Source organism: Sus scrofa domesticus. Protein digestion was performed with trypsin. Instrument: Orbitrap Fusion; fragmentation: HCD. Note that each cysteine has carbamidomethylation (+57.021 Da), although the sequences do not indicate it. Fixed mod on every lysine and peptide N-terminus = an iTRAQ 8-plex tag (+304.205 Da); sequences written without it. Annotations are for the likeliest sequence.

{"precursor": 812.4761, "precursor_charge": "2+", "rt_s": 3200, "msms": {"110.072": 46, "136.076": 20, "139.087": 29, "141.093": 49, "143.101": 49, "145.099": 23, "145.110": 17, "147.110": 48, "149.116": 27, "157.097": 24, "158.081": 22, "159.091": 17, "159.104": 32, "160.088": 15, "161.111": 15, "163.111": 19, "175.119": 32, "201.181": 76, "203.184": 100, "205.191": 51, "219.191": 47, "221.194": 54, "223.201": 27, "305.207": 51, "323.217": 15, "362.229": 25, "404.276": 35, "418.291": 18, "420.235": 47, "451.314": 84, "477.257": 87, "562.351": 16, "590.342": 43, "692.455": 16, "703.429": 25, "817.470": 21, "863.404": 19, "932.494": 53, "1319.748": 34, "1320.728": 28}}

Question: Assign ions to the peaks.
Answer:
- 362.229: b1+
- 451.314: y1+
- 477.257: b2+
- 562.351: a3+
- 590.342: b3+
- 692.455: y3+
- 703.429: b4+
- 817.470: b5+
- 932.494: b6+

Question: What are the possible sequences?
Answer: GDLLNDLQK, 99%